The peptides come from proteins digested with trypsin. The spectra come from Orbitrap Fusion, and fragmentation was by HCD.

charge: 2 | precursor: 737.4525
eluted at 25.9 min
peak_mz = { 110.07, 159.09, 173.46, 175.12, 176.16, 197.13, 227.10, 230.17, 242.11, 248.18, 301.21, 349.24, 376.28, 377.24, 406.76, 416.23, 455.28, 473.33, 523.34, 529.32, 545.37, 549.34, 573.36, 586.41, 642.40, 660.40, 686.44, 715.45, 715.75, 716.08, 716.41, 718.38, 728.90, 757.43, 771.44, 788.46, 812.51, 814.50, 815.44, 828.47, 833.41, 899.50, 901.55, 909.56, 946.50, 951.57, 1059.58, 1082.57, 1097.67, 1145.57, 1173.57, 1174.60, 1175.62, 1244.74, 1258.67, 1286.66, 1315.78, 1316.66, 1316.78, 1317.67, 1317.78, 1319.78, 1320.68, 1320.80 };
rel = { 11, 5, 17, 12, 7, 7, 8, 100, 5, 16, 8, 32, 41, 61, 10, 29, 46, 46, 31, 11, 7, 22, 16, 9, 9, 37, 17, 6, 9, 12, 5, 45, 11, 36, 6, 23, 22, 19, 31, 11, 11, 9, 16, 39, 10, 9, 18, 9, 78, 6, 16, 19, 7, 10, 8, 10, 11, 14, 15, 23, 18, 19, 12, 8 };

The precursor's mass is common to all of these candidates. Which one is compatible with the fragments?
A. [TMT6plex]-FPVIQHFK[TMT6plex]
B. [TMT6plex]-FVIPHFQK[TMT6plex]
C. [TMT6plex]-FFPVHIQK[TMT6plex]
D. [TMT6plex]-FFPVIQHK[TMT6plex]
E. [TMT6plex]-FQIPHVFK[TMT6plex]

A

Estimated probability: 99%
Fragment ions: 110.07 -> Imm-H | 230.17 -> cleaved tag | 349.24 -> a1 | 376.28 -> y1 | 377.24 -> b1 | 523.34 -> y2 | 545.37 -> a3 | 549.34 -> y7^2 | 573.36 -> b3 | 660.40 -> y3 | 686.44 -> b4 | 771.44 -> y4-NH3 | 788.46 -> y4 | 814.50 -> b5 | 901.55 -> y5 | 951.57 -> b6 | 1097.67 -> y7